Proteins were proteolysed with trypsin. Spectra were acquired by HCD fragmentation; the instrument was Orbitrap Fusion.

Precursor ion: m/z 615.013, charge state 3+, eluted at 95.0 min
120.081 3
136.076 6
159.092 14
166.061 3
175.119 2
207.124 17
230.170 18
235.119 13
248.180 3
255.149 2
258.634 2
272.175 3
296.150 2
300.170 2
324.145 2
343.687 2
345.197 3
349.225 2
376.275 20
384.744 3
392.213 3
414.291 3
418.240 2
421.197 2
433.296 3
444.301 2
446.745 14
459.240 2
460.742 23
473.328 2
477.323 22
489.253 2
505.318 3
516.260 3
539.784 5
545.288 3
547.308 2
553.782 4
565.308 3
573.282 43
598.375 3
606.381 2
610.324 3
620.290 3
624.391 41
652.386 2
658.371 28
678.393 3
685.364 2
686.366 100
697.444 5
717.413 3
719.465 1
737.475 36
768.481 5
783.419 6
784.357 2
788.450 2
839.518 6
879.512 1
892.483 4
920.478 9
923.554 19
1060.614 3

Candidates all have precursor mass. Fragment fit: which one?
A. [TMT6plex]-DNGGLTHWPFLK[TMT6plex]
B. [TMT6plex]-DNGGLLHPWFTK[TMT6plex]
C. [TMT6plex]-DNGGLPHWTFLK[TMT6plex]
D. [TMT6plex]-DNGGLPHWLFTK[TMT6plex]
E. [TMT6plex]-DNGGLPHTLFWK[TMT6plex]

[TMT6plex]-DNGGLPHWLFTK[TMT6plex], labeled D.

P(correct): 0.99
Peak annotations:
376.275	y(1)
477.323	y(2)
624.391	y(3)
737.475	y(4)
923.554	y(5)
1060.614	y(6)
345.197	b(1)
459.240	b(2)
516.260	b(3)
573.282	b(4)
686.366	b(5)
783.419	b(6)
920.478	b(7)
460.742	b(7)^2
553.782	b(8)^2
610.324	b(9)^2
606.381	y(3)-H2O
719.465	y(4)-H2O
545.288	a(4)
658.371	a(5)
892.483	a(7)
207.124	internal PH-CO
235.119	internal PH
272.175	internal WL-CO
296.150	internal HW-CO
300.170	internal WL
324.145	internal HW
421.197	internal PHW
120.081	imm. F
159.092	imm. W
230.170	tag ion